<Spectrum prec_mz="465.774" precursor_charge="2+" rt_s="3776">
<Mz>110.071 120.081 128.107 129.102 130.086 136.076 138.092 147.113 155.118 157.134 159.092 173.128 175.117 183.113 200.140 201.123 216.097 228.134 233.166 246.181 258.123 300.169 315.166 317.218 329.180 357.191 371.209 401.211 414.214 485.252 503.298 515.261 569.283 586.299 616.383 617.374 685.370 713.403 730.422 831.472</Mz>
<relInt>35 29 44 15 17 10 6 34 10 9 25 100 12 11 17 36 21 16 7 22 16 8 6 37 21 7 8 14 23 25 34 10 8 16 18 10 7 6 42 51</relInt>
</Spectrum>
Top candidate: VTNLWAVK
Probability correct: 99%
Mods: none
Calculated monoisotopic mass: 929.5335 Da
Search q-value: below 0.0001
Source protein: Succinyl-diaminopimelate desuccinylase (dapE, Q1LNH3)
Species: Cupriavidus metallidurans
Explained peaks:
m/z 147.113: y1
m/z 246.181: y2
m/z 317.218: y3
m/z 503.298: y4
m/z 616.383: y5
m/z 730.422: y6
m/z 831.472: y7
m/z 201.123: b2
m/z 315.166: b3
m/z 685.370: b6
m/z 129.102: y1-H2O
m/z 130.086: y1-NH3
m/z 713.403: y6-NH3
m/z 183.113: b2-H2O
m/z 173.128: a2
m/z 200.140: internal-NL-CO
m/z 216.097: internal-TN
m/z 228.134: internal-NL
m/z 258.123: internal-WA
m/z 300.169: internal-LW
m/z 329.180: internal-TNL
m/z 357.191: internal-WAV
m/z 371.209: internal-LWA
m/z 414.214: internal-NLW
m/z 485.252: internal-NLWA
m/z 515.261: internal-TNLW
m/z 159.092: imm(W)

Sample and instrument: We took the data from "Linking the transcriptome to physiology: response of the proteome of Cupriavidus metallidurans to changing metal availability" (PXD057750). Species of origin: Cupriavidus metallidurans CH34. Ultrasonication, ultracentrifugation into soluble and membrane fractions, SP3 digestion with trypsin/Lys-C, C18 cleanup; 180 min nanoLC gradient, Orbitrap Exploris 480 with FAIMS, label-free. Conditions of this sample: medium: Tris-buffered mineral salt medium with sodium gluconate. The peptides result from digestion with trypsin. Spectra were acquired by HCD fragmentation; the instrument was Orbitrap Exploris 480.